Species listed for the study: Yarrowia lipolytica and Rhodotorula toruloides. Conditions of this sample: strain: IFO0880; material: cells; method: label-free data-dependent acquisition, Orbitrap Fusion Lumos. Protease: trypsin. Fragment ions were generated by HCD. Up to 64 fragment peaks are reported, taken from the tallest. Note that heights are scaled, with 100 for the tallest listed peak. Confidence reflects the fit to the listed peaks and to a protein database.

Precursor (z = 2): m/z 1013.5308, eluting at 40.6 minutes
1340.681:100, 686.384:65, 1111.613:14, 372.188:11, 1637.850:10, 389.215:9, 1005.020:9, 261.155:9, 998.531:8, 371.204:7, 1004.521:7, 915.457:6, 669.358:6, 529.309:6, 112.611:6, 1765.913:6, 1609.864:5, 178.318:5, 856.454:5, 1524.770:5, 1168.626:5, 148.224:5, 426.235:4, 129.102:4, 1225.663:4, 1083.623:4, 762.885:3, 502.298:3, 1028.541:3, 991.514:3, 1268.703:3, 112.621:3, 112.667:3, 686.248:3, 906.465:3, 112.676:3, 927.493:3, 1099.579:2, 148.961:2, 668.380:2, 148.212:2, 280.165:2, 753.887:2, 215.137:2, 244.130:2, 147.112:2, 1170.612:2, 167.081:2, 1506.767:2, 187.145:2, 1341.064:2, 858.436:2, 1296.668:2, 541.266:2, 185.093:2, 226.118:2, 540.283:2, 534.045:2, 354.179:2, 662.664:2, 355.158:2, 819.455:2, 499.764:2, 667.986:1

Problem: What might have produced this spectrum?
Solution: TLASRPTEAALGGDPSIQNK
Assignment confidence: confident, 99%
Alternatives: none

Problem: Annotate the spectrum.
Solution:
- 129.102: y1-H2O
- 147.112: y1
- 167.081: internal-PS-H2O
- 185.093: internal-PS
- 187.145: a2
- 215.137: b2
- 244.130: y2-NH3
- 261.155: y2
- 371.204: y3-H2O
- 372.188: y3-NH3
- 389.215: y3
- 426.235: internal-PSIQ
- 499.764: b10++
- 502.298: y4
- 529.309: b5
- 668.380: y6-H2O
- 669.358: y6-NH3
- 686.384: y6
- 753.887: b16-H2O++
- 762.885: b16++
- 856.454: b8
- 858.436: y8
- 906.465: y18++
- 915.457: y9
- 927.493: b9
- 998.531: b10
- 1004.521: p-H2O++
- 1005.020: p-NH3++
- 1028.541: y10
- 1083.623: a11
- 1099.579: y11
- 1111.613: b11
- 1168.626: b12
- 1170.612: y12
- 1225.663: b13
- 1340.681: b14
- 1506.767: b16-H2O
- 1524.770: b16
- 1609.864: a17
- 1637.850: b17
- 1765.913: b18

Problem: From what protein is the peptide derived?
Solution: BY PROTMAP: gi|342321228|gb|EGU13163.1| Nucleoporin-interacting protein NIC96 [Rhodotorula glutinis ATCC 204091] (FGENESH: predicted gene_7.4, A0A0K3CFL4, Rhodotorula toruloides), residues 1159 to 1178 (shared; other genes: 2).